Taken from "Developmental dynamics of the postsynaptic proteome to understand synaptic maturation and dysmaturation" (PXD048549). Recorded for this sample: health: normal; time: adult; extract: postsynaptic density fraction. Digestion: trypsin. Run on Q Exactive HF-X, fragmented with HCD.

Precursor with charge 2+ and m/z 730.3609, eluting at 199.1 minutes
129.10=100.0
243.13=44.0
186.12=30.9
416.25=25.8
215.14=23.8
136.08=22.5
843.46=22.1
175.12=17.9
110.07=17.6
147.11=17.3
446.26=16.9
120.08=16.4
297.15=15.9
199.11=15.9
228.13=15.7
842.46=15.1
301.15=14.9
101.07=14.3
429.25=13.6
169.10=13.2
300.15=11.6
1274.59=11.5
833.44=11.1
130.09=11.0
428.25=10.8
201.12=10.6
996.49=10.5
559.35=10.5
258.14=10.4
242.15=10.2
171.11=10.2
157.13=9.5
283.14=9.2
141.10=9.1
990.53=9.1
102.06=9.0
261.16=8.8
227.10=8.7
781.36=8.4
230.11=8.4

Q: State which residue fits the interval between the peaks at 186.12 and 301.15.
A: The spacing comes out at 115.03. That corresponds to aspartate (D), residue mass 115.03.

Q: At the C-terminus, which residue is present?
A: Lysine (K).

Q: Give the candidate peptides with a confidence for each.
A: GKDYYC(+58.01)ILGIEK (prob. 99%)

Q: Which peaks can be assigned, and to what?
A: [(129.10, "y1-H2O+"), (186.12, "b2+"), (136.08, "imm(Y)"), (147.11, "y1+"), (446.26, "y4+"), (301.15, "b3+"), (169.10, "b2-NH3+"), (300.15, "int GIE"), (1274.59, "y10+"), (833.44, "y7+"), (130.09, "y1-NH3+"), (428.25, "y4-H2O+"), (559.35, "y5+"), (258.14, "y2-H2O+"), (283.14, "b3-H2O+"), (102.06, "imm(E)")]

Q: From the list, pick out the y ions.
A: y1, y4, y5, y7 and y10.